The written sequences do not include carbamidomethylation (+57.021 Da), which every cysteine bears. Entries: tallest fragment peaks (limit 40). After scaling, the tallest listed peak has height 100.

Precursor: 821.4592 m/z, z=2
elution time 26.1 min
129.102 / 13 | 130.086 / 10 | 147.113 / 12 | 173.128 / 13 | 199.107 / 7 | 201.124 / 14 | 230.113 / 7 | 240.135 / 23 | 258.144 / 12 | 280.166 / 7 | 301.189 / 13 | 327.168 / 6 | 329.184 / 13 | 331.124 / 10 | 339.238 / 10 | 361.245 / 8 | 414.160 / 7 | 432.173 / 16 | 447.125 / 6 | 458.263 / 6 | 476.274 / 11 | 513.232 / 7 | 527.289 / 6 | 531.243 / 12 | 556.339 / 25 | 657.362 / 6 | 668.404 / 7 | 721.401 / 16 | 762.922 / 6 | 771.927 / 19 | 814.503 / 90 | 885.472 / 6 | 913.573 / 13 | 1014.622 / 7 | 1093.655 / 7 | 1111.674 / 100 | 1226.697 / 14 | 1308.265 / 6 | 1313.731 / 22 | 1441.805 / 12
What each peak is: 129.102 y1-H2O, 130.086 y1-NH3, 147.113 y1, 173.128 a2, 199.107 internal-PT, 201.124 b2, 230.113 internal-TGA, 240.135 b3-H2O, 258.144 b3, 301.189 a4, 329.184 b4, 331.124 internal-GASD, 339.238 internal-PLK, 361.245 y3, 458.263 y4-H2O, 476.274 y4, 513.232 b6-H2O, 531.243 b6, 556.339 y10++, 657.362 y12++, 721.401 y14++, 762.922 y15-H2O++, 771.927 y15++, 814.503 y7, 913.573 y8, 1014.622 y9, 1093.655 y10-H2O, 1111.674 y10, 1226.697 y11, 1313.731 y12, 1441.805 y14
Proposed sequence: VTGASDPTVPLKDTLK, 99%
Molecular formula: C72H124N18O25
Theoretical neutral mass: 1640.8985 Da
Error: +3.3 ppm
Share of listed intensity explained: 89%
Bond coverage: 12 of 15
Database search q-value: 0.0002
Protein: Phosphoribosylformylglycinamidine synthase (ANACAC_00434, B0MA60)
Residues: 363-378
Species: Anaerostipes caccae
Measured neutral mass: 1640.904 Da
Order not shown by the fragments: P10-K12, T14-L15

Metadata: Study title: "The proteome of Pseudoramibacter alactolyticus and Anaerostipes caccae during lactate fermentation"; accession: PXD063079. Organisms in this study: Anaerostipes caccae and Pseudoramibacter alactolyticus. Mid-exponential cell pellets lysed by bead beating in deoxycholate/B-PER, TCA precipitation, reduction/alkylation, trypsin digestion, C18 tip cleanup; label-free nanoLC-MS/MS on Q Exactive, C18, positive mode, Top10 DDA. Protease for the digest: trypsin. Acquisition: HCD on Q Exactive.